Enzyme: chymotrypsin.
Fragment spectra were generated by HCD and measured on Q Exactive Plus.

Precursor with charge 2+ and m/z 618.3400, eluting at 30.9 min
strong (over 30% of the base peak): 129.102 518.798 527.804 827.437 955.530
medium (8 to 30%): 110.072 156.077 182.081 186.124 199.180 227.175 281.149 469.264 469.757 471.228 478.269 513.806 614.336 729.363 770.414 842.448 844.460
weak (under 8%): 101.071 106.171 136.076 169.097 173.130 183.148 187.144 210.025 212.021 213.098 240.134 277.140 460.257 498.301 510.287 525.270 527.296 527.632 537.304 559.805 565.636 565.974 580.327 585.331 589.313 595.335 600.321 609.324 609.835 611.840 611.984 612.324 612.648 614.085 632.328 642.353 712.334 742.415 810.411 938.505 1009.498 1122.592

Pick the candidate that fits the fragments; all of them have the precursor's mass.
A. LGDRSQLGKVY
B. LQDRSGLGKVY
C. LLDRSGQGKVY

C fits best.

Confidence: secure
Interpreted peaks:
101.071  Q immonium
136.076  Y immonium
182.081  y1
186.124  GK internal
199.180  a2
227.175  b2
281.149  y2
469.264  b9-H2O++
469.757  b9-NH3++
478.269  b9++
498.301  b4
518.798  b10-H2O++
527.804  b10++
585.331  b5
642.353  b6
742.415  a7
770.414  b7
810.411  b8-NH3
827.437  b8
938.505  b9-NH3
955.530  b9
1009.498  y9
1122.592  y10